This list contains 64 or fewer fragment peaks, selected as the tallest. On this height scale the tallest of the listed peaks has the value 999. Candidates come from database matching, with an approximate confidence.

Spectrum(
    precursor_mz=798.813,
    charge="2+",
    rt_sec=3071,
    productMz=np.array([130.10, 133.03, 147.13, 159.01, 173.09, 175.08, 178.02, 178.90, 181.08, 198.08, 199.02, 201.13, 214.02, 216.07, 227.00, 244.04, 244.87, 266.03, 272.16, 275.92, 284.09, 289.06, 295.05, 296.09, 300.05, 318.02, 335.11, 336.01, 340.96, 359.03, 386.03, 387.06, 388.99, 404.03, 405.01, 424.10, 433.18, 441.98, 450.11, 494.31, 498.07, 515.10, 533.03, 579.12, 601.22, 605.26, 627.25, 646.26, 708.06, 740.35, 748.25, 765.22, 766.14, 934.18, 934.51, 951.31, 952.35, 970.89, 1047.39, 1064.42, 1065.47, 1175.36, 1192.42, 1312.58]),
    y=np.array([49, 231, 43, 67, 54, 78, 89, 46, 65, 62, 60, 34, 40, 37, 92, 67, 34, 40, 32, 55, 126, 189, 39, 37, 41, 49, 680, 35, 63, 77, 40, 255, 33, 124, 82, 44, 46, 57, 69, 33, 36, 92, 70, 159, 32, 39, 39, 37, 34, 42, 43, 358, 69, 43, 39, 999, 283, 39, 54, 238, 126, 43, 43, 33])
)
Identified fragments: [(175.08, "y1"), (335.11, "y2"), (450.11, "y3"), (579.12, "y4"), (765.22, "y5"), (951.31, "y6"), (1064.42, "y7"), (1192.42, "y8"), (405.01, "b3"), (533.03, "b4"), (646.26, "b5"), (318.02, "y2-NH3"), (433.18, "y3-NH3"), (748.25, "y5-NH3"), (1047.39, "y7-NH3"), (1175.36, "y8-NH3"), (227.00, "b2-H2O"), (387.06, "b3-H2O"), (515.10, "b4-H2O"), (159.01, "Imm-W"), (766.14, "y5 isotope"), (952.35, "y6 isotope"), (1065.47, "y7 isotope")]
Candidates:
1. EDC[Carbamidomethyl]QIWWEDC[Carbamidomethyl]R | confident
Calculated mass: 1595.6133 Da; Share of listed intensity explained: 63%; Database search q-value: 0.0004; Residues whose order the peaks leave open: E1-C3

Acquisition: Proteins were digested with trypsin. Which fragmentation method? HCD. The fragment scans are low resolution (about ±0.5 m/z).